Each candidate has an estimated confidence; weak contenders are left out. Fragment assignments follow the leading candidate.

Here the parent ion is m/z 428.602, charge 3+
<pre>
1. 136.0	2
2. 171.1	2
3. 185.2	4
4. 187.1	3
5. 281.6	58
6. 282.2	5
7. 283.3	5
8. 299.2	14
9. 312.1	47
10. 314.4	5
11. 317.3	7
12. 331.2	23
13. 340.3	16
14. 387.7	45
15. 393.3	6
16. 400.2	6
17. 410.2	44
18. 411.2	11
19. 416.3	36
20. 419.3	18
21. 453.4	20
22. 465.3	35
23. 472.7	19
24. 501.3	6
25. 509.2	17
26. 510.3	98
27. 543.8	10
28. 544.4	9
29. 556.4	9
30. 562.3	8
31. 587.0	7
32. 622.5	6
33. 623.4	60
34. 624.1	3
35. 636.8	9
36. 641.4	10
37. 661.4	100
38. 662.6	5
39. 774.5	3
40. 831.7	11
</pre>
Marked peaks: 281.6 b5^2; 283.3 y3; 312.1 y7^2; 331.2 b6^2; 340.3 y4; 387.7 b7^2; 410.2 y9^2; 416.3 b8^2; 453.4 y5; 465.3 b4; 472.7 b9^2; 501.3 b10^2; 510.3 y6; 544.4 b5-H2O; 556.4 b12-H2O^2; 562.3 b5; 623.4 y7; 661.4 b6; 662.6 b6 isotope; 774.5 b7; 831.7 b8
Ranked matches: {"HLTIPVIGIGAGK(+8)": "99%"}
PTMs: a heavy SILAC label on K13
Chemical formula: C53[13C]6H102N14[15N]2O15
Intensity explained: 82%
Bond coverage: 7 of 12
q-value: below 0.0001
Protein: 3-methyl-2-oxobutanoate hydroxymethyltransferase (panB, A6QK86)
Neutral mass: 1282.784 Da

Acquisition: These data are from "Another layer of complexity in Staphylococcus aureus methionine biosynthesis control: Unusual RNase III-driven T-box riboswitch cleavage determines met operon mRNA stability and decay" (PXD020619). Organism(s): Staphylococcus aureus subsp. aureus str. Newman. Sample details: strain: Newman; material: cells; medium: chemically defined medium without methionine; treatment: methionine addition after methionine deprivation; dose: 10 mM methionine. The proteins were cleaved with trypsin. Low-resolution MS/MS; allow 0.5 m/z on fragment masses.